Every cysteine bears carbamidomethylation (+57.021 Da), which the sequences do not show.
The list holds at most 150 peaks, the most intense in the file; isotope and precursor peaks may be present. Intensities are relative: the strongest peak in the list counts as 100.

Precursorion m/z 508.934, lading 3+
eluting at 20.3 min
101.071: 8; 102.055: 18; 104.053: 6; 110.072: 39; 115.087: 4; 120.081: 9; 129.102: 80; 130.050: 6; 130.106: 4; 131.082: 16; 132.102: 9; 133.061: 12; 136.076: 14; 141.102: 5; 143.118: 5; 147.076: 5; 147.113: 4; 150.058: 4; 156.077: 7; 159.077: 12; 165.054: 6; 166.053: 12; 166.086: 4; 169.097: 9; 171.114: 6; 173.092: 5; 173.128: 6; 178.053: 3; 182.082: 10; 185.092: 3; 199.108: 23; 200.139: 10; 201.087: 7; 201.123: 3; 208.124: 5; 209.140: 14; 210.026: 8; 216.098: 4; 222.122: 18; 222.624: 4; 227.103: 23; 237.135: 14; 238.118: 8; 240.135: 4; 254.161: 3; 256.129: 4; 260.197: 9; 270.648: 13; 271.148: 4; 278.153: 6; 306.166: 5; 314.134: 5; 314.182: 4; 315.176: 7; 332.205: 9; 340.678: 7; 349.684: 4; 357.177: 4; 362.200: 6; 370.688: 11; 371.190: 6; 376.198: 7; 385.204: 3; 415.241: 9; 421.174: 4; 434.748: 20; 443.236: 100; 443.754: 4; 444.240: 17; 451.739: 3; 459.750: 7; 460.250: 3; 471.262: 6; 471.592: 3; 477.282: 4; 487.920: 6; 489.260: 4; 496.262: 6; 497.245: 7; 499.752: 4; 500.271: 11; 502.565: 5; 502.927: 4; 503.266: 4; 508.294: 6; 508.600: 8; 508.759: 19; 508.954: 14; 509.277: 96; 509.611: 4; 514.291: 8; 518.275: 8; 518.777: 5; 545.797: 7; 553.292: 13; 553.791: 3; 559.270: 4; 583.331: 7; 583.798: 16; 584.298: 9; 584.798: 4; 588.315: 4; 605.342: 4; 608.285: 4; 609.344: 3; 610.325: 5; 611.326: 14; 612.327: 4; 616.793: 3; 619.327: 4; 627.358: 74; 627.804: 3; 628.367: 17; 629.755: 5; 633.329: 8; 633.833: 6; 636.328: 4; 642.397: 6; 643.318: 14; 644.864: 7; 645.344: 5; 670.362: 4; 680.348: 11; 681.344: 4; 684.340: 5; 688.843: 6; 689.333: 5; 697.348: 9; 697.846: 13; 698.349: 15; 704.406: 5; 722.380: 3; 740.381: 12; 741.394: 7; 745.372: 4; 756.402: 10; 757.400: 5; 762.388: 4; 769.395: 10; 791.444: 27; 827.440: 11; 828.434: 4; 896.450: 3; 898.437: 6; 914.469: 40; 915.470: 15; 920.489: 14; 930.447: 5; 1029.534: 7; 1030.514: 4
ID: RSAQPASAEPRQNL [almost certain, 99%]
Molecular formula: C62H105N23O22 | Bond coverage: 8 of 13 | From protein: Talin-1 (TLN1, Q9Y490) | Protein positions: 624-637 | Protein's organism: Homo sapiens
Fragment ions: 443.236 = b4 | 627.358 = y5 | 914.469 = y8 | 102.055 = immonium E | 222.122 = b4 2+ | 628.367 = y5 isotope | 444.240 = b4 isotope | 698.349 = b13 2+ 2nd isotope | 915.470 = y8 isotope | 611.326 = b6 | 270.648 = b5 2+ | 697.846 = b13 2+ isotope | 827.440 = y7 | 680.348 = b7-H2O | 756.402 = y6 | 769.395 = b8 | 415.241 = a4 | 697.348 = b13 2+ | 132.102 = y1 | 101.071 = immonium Q | 238.118 = int PAS-H2O | 340.678 = b7-H2O 2+ | 583.331 = a6 | 315.176 = b3 | 376.198 = b8-H2O 2+ | 688.843 = b13-NH3 2+ | 496.262 = int PRQN | 898.437 = b9 | 610.325 = y5-NH3 | 306.166 = b6 2+ | 757.400 = y6 isotope | 349.684 = b7 2+ | 271.148 = b5 2+ isotope | 256.129 = int PAS | 612.327 = b6 isotope | 314.182 = y5 2+ | 502.927 = precursor-H2O 3+ | 503.266 = precursor-H2O 3+ isotope | 357.177 = y3-NH3 | 222.624 = b4 2+ isotope | 896.450 = y8-H2O | 385.204 = b8 2+

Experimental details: Sample from Homo sapiens. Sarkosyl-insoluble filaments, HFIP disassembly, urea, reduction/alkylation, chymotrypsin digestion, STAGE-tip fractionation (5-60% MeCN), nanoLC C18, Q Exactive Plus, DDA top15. The sample: material: prefrontal cortex, sarkosyl-insoluble filament extract; clinical group: FTLD-TDP type C; extract: sarkosyl-insoluble, chymotrypsin digest; fraction: 1. Enzyme: chymotrypsin. Instrument: Q Exactive Plus; fragmentation: HCD.